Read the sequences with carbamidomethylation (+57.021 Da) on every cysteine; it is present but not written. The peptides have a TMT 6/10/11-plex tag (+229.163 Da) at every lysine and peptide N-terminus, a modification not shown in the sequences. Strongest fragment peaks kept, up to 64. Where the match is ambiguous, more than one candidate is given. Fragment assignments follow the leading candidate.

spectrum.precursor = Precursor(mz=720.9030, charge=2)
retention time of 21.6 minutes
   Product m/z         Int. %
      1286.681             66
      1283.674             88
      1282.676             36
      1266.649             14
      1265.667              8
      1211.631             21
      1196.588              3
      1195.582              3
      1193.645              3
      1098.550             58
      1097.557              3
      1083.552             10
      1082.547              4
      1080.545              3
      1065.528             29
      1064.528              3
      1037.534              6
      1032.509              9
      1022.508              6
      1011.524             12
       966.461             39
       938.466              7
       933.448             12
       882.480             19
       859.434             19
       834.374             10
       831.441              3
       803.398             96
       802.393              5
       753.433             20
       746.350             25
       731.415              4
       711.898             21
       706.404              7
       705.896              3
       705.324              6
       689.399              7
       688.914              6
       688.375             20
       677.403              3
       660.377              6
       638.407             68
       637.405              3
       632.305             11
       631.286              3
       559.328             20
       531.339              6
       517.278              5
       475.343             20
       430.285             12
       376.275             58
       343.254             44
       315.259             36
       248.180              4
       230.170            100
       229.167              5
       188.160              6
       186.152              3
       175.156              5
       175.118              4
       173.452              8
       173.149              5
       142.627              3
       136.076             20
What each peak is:
- 376.28: y1 +K
- 475.34: y2 +V
- 638.41: y3 +Y
- 753.43: y4 +D
- 882.48: y5 +E
- 1011.52: y6 +E
- 1098.55: y7 +S
- 343.25: b1 +I
- 430.29: b2 +S
- 559.33: b3 +E
- 688.38: b4 +E
- 803.40: b5 +D
- 966.46: b6 +Y
- 1065.53: b7 +V
- 1080.55: y7-H2O
- 315.26: a1
- 531.34: a3
- 660.38: a4
- 938.47: a6
- 1037.53: a7
- 711.90: precursor-H2O 2+
- 136.08: immonium Y
- 230.17: tag ion
ID: ISEEDYVK (99%)
PTMs: only the fixed ones; Mass error: +0.1 ppm; Explained intensity: 61%; Backbone bonds with an ion: 7 of 7; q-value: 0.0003; Observed mass: 1439.791 Da; Residues whose order the peaks leave open: none

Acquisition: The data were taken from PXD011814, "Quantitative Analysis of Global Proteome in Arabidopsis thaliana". Organism: Arabidopsis thaliana. The sample: material: seedling. Proteins were proteolysed with trypsin. Acquired on Q Exactive with HCD.